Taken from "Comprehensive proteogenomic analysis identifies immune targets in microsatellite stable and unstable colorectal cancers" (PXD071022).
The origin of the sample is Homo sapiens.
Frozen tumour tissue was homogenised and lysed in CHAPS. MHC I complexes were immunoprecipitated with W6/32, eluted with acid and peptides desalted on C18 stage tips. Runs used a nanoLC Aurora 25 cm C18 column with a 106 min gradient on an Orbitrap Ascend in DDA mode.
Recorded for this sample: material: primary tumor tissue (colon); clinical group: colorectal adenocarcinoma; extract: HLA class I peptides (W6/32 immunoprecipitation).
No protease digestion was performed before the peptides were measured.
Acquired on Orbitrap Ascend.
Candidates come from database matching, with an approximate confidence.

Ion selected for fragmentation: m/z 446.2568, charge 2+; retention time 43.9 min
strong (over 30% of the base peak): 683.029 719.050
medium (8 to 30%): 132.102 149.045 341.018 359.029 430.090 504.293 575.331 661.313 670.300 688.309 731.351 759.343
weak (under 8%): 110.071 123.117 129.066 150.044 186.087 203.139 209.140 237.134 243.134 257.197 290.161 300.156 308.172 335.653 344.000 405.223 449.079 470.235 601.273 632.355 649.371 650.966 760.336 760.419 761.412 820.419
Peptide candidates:
#1 HVAPVAGQL, 99%
PTMs: none
Chemical formula: C40H66N12O11
Explained intensity: 19%
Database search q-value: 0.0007
Precursor neutral mass: 890.499 Da
Fragment assignments:
  110.071 immonium H
  132.102 y1
  209.140 a2
  237.134 b2
  243.134 y2-NH3
  290.161 b3-H2O
  300.156 y3-NH3
  308.172 b3
  405.223 b4
  504.293 b5
  575.331 b6
  632.355 b7
  760.419 b8